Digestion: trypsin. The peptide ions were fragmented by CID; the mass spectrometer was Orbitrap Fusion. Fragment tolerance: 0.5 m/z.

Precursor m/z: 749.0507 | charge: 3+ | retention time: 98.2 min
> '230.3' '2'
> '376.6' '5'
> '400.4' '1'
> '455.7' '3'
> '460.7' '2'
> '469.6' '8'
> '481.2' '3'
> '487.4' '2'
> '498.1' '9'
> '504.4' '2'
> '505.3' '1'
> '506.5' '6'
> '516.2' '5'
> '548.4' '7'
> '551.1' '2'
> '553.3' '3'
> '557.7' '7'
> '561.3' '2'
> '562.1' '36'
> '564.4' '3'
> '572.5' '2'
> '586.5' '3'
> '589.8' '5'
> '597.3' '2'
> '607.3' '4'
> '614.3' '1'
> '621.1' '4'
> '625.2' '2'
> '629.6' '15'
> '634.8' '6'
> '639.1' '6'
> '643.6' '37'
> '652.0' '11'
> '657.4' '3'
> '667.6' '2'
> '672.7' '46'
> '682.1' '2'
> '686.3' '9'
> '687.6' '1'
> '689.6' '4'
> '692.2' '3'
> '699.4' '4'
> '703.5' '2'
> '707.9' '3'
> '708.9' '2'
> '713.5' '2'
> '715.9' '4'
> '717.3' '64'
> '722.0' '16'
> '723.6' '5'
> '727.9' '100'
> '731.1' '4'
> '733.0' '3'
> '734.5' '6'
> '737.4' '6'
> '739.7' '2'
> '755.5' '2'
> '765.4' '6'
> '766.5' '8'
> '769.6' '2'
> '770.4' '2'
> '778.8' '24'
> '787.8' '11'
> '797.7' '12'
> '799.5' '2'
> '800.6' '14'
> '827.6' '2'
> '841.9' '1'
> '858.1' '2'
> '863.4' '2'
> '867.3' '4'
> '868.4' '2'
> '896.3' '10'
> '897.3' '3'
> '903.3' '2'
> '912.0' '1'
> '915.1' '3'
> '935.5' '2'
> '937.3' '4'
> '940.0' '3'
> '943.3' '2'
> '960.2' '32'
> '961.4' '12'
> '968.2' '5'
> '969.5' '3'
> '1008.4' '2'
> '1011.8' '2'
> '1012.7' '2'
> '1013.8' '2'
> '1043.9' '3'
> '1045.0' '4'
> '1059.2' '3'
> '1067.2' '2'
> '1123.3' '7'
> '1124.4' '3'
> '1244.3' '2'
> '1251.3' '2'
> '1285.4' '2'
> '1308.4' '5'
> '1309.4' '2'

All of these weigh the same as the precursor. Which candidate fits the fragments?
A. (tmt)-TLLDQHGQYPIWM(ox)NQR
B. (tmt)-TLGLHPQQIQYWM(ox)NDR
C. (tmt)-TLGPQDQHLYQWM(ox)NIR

A, (tmt)-TLLDQHGQYPIWM(ox)NQR.

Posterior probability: 99%
Interpreted peaks:
| m/z | ion |
|---|---|
| 498.1 | b7^2+ |
| 562.1 | b8^2+ |
| 564.4 | y4 |
| 643.6 | b9^2+ |
| 672.7 | b4 |
| 692.2 | b10^2+ |
| 723.6 | y11^2+ |
| 787.8 | y12^2+ |
| 800.6 | b5 |
| 915.1 | b13^2+ |
| 960.2 | y7 |